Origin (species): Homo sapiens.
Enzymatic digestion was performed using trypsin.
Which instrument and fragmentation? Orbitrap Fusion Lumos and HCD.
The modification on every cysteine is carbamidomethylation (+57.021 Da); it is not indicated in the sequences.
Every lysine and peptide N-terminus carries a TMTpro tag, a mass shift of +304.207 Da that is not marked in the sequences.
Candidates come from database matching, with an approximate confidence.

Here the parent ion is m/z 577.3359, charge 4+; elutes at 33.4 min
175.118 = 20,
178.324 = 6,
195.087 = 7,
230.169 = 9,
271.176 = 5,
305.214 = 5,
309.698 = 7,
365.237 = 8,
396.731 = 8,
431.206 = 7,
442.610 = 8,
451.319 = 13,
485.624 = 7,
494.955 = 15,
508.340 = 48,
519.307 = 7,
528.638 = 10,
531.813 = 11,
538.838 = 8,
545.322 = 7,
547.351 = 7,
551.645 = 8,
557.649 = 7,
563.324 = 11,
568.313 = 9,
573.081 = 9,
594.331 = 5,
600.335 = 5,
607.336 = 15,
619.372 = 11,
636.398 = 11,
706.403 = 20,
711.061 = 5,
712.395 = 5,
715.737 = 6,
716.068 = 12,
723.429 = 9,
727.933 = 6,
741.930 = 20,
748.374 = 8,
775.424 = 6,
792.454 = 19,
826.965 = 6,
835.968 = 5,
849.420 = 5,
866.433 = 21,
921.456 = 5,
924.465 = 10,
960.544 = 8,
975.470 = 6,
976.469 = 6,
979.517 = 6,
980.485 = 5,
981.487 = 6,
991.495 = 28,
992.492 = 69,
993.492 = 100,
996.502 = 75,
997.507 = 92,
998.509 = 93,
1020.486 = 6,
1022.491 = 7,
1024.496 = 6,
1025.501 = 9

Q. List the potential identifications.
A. RKAEPYETSQGK, probability 0.99

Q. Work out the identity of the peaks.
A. whole tag at 305.214, b4 3+ at 365.237, y1 at 451.319, b7 3+ at 494.955, y2 at 508.340, b8 3+ at 528.638, b4-NH3 2+ at 538.838, b4 2+ at 547.351, b9 3+ at 557.649, parent-NH3 4+ at 573.081, b10 3+ at 600.335, y3-NH3 at 619.372, y3 at 636.398, y4-NH3 at 706.403, y4 at 723.429, b7 2+ at 741.930, b8 2+ at 792.454, b9-H2O 2+ at 826.965, b9 2+ at 835.968

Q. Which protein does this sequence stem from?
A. Serine/threonine-protein kinase tousled-like 2 (TLK2, Q86UE8), residues 65 to 76.

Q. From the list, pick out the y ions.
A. y1, y2, y3 and y4.

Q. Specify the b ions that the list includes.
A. b4, b7, b8, b9 and b10.